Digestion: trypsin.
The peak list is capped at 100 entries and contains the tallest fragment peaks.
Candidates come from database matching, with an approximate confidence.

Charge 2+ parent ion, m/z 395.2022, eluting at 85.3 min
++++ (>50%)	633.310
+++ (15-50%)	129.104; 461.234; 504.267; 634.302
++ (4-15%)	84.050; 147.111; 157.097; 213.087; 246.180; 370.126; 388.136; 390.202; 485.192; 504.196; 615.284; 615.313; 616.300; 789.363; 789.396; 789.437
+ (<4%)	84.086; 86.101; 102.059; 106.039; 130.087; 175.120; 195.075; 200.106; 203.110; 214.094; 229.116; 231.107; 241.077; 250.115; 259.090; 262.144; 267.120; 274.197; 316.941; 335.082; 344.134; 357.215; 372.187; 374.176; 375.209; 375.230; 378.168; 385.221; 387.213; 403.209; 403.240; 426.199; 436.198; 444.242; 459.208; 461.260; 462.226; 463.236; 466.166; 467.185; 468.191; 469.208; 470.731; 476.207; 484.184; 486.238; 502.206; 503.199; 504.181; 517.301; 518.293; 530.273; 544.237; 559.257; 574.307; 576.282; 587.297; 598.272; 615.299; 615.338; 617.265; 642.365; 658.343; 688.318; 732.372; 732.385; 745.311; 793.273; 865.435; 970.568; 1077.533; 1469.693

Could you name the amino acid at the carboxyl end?
Lysine, symbol K.

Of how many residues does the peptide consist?
7 residues.

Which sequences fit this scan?
GVEEEVK, 99%

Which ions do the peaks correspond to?
147.111 → y1 +K
246.180 → y2 +V
375.230 → y3 +E
504.267 → y4 +E
633.310 → y5 +E
732.372 → y6 +V
157.097 → b2 +GV
544.237 → b5 +EEE
130.087 → y1-NH3
357.215 → y3-H2O
486.238 → y4-H2O
615.299 → y5-H2O
616.300 → y5-NH3
129.104 → a2
789.396 → parent
229.116 → int. VE
241.077 → int. EE-H2O
259.090 → int. EE
370.126 → int. EEE-H2O
388.136 → int. EEE

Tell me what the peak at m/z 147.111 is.
The peak at m/z 147.111 is the ion y1, which here means the last residue (K), charge 1+.

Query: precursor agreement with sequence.
The calculated m/z comes out at 395.2031, for an error of -2.2 ppm.